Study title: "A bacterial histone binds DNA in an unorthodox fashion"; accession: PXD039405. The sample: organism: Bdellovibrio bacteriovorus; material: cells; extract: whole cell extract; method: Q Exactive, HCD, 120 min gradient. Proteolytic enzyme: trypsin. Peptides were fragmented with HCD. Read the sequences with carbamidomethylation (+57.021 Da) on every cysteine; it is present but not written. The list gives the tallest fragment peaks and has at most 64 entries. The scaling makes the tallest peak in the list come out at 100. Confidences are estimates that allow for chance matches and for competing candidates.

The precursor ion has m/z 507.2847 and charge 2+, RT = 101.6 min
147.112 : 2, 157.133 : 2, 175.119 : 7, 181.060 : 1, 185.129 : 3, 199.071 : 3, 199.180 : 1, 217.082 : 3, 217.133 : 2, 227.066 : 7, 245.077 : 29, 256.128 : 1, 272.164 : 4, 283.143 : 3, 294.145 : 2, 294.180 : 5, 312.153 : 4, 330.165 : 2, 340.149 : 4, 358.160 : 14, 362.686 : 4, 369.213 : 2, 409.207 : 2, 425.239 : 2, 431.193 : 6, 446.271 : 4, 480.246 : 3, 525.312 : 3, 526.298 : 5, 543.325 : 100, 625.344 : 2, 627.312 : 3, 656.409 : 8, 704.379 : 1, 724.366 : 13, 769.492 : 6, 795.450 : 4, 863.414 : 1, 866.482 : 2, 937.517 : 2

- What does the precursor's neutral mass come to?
  1012.555 Da, from (m/z − 1.00728) × 2.

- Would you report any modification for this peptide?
  No modification to report.

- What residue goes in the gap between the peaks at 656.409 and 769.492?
  They sit 113.083 apart, and that matches leucine or isoleucine (L/I) (residue mass 113.084).

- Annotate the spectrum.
  543.325,y5
245.077,b2
358.160,b3
656.409,y6
175.119,y1
227.066,b2-H2O
769.492,y7
526.298,y5-NH3
446.271,y4
340.149,b3-H2O
272.164,y5++
185.129,internal AL
217.082,a2
525.312,y5-H2O
330.165,a3
157.133,internal AL-CO
369.213,internal IPSA
256.128,internal PSA

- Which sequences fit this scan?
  {"EDLIPSALR": 0.99}
Probable second peptide in the scan: GAYPFADFK [z=2] - y1 147.112, y2 294.180, y3 409.207, y4 480.246, y5 627.312, y6 724.366